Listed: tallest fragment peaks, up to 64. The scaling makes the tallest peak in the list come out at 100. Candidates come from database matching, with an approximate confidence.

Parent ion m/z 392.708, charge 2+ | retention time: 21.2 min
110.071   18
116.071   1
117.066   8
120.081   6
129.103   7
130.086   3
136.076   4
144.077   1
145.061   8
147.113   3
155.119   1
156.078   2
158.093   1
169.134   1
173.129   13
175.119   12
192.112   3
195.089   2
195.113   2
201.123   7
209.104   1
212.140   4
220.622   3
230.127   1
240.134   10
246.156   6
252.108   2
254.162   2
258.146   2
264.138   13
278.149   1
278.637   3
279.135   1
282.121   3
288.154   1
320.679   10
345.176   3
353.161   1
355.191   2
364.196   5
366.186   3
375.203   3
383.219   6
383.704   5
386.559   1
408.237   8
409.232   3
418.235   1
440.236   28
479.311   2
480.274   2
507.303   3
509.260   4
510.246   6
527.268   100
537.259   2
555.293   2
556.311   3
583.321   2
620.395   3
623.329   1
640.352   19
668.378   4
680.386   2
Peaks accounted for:
m/z 110.071: immonium H
m/z 117.066: a2
m/z 145.061: b2
m/z 158.093: y1-NH3
m/z 173.129: internal-LS-CO
m/z 175.119: y1
m/z 195.089: internal-GH
m/z 201.123: internal-LS
m/z 220.622: y4 2+
m/z 240.134: b3-H2O
m/z 258.146: b3
m/z 264.138: y5 2+
m/z 320.679: y6 2+
m/z 345.176: b4
m/z 383.704: p-H2O 2+
m/z 440.236: y4
m/z 509.260: y5-H2O
m/z 510.246: y5-NH3
m/z 527.268: y5
m/z 623.329: y6-NH3
m/z 640.352: y6
Proposed sequence: SGLSAGHR (confidence 80%)

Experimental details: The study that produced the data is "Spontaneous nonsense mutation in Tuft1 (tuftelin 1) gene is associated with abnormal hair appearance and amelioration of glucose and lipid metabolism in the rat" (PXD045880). Sample source (organism): Rattus norvegicus. The sample: strain: BXH6 recombinant inbred; material: liver; genotype: Tuft1 nonsense mutant. Protease for the digest: trypsin. How were the spectra acquired? On Orbitrap Exploris 480, using HCD.